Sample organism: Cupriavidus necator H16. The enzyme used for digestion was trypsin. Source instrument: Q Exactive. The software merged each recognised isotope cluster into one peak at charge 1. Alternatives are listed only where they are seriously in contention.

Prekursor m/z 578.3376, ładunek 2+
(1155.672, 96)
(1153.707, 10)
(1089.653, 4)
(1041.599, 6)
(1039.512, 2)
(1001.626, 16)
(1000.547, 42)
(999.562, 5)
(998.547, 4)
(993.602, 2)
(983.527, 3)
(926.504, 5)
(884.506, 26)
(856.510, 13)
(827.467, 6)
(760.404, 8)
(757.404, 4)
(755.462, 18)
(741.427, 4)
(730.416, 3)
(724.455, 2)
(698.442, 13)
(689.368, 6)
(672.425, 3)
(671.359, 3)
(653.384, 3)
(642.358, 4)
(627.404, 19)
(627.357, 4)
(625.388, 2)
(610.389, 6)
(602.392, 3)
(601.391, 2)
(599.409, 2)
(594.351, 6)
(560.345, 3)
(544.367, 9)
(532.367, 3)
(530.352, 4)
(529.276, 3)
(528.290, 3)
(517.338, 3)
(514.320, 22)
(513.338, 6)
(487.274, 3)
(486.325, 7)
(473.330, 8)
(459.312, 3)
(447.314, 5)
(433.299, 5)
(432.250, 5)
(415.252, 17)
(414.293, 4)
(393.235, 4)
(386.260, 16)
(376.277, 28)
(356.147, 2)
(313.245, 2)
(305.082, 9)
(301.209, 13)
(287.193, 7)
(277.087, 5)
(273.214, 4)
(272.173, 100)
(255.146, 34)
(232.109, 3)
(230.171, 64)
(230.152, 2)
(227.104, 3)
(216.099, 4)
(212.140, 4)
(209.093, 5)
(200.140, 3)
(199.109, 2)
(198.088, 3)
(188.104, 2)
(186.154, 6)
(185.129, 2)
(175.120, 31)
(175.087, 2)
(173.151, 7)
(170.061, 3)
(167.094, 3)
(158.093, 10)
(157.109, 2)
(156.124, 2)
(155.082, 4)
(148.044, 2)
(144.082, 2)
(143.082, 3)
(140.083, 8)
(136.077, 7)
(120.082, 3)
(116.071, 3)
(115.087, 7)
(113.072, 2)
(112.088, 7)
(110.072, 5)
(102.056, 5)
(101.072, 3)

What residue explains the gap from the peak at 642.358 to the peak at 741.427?
The match is valine (V): gap 99.069, residue mass 99.068.

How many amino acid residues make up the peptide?
Residue count: 9.

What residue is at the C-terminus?
That is arginine (R).

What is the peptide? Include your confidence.
1) [+229.1629]-GQVLAGEPR - 0.99

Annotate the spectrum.
272.173 -> y2; 1155.672 -> parent; 230.171 -> cleaved tag; 255.146 -> y2-NH3; 175.120 -> y1; 884.506 -> b7; 514.320 -> b3; 627.404 -> b4; 755.462 -> b6; 415.252 -> b2; 856.510 -> a7; 698.442 -> b5; 158.093 -> y1-NH3; 486.325 -> a3; 287.193 -> b1; 112.088 -> imm R-NH3; 102.056 -> imm E; 741.427 -> y7; 642.358 -> y6; 101.072 -> imm Q; 529.276 -> y5; 157.109 -> y1-H2O; 599.409 -> a4

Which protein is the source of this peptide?
Polyribonucleotide nucleotidyltransferase (pnp, Q0KCT4), residues 309 to 317.